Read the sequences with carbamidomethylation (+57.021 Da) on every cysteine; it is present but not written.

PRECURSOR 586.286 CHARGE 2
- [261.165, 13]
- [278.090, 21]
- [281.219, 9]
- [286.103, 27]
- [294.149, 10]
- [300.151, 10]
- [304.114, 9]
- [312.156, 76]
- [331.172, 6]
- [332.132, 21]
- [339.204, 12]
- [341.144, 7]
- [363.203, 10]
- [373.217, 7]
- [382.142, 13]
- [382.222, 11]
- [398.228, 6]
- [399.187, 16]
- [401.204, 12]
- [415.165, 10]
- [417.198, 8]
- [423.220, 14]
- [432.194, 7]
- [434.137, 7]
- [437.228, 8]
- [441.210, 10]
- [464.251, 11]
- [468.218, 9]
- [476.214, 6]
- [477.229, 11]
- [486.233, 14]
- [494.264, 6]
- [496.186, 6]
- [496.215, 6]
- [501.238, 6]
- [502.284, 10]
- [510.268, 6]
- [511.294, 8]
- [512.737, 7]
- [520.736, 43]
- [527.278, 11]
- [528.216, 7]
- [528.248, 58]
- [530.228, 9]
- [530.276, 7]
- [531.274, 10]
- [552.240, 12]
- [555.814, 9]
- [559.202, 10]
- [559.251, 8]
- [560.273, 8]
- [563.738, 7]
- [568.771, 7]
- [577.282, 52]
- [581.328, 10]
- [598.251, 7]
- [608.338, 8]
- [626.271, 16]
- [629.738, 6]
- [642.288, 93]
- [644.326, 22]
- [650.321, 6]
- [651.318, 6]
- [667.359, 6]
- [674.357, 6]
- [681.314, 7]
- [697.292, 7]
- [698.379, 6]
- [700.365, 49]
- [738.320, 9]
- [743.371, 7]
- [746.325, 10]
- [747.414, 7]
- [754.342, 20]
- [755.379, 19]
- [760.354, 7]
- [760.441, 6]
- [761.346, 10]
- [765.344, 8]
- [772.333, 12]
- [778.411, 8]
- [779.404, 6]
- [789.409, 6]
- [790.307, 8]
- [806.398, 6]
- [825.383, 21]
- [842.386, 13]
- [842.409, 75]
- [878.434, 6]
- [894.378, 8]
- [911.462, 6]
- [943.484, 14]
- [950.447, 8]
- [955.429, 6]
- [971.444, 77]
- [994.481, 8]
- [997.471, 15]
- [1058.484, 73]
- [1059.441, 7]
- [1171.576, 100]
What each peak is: 294.149 (y2); 441.210 (y3); 528.248 (y4); 642.288 (y5); 755.379 (y6); 842.409 (y7); 971.444 (y8); 486.233 (y8^2); 1058.484 (y9); 417.198 (b4); 530.276 (b5); 644.326 (b6); 878.434 (b8); 464.251 (y4-64); 778.411 (y7-64); 825.383 (y7-17); 477.229 (y8-18^2); 994.481 (y9-64); 520.736 (y9-18^2); 312.156 (b3-18); 399.187 (b4-18); 502.284 (a5); 577.282 (precursor-18^2); 1171.576 (precursor); 286.103 (internal SES-18); 304.114 (internal SES); 382.142 (internal SFM(ox)); 496.186 (internal NSFM(ox))
Best hit: LSESLNSFM(ox)K - 0.99
Molecular formula: C50H82N12O18S; Backbone bonds with an ion: 8 of 9; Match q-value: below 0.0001; Protein match: Pyruvate dehydrogenase complex protein X component, mitochondrial (PDX1, P16451); Position in protein: 281-290

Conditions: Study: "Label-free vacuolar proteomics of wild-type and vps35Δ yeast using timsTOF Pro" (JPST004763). Source organism: Saccharomyces cerevisiae. Isolated vacuoles digested with the iST kit; label-free DDA-PASEF on a timsTOF Pro; searched against UniProt yeast with PEAKS Studio X at 1% FDR. Sample conditions: strain: BY4741; material: isolated vacuoles; genotype: wild type; time: stationary phase. Protein digestion was performed with trypsin. Measurements were performed with timsTOF Pro as the instrument.